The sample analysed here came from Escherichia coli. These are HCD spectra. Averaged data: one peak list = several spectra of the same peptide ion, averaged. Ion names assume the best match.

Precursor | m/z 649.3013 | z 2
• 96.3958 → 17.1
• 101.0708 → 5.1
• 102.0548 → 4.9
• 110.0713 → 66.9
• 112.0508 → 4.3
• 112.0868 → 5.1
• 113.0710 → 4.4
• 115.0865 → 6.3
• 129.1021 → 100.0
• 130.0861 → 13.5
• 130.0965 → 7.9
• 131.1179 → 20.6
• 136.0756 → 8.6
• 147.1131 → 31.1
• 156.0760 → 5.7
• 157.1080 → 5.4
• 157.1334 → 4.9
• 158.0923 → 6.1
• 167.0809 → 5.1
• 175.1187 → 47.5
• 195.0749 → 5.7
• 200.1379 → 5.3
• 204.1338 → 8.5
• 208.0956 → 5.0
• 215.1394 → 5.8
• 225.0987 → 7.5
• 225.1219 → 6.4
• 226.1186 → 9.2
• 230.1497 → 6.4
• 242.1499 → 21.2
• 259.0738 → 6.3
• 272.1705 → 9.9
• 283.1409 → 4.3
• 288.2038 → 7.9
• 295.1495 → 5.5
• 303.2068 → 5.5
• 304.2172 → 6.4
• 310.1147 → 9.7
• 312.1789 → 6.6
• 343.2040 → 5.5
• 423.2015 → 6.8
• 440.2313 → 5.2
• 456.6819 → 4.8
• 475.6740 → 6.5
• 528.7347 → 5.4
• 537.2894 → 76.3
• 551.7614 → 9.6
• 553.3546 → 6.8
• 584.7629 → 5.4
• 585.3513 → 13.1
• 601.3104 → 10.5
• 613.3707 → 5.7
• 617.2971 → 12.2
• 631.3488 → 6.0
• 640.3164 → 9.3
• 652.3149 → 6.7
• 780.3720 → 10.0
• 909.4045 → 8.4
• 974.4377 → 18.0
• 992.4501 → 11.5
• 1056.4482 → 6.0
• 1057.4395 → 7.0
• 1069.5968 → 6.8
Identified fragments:
- y1, 175.1187
- y2, 312.1789
- y3, 440.2313
- y4, 537.2894
- y5, 652.3149
- y6, 780.3720
- y7, 909.4045
- y8, 1056.4482
- y8++, 528.7347
- b2, 242.1499
- y1-H2O, 157.1080
- y1-NH3, 158.0923
- y2-NH3, 295.1495
- y8-CH4SO, 992.4501
- b2-NH3, 225.1219
- precursor-CH4SO++, 617.2971
- Imm-Q, 101.0708
- Imm-E, 102.0548
- Imm-H, 110.0713
- Imm-R-NH3, 112.0868
- y8 isotope, 1057.4395
Best hit: LQM(+15.99)EQDPQHR
Conf.: confident
Mods: oxidation on M3
Formula: C52H84N18O19S
Monoisotopic mass: 1296.5881 Da
Cleavages seen: 8 of 9
From protein: Protein AsmA (asmA, P28249)
Location: 174-183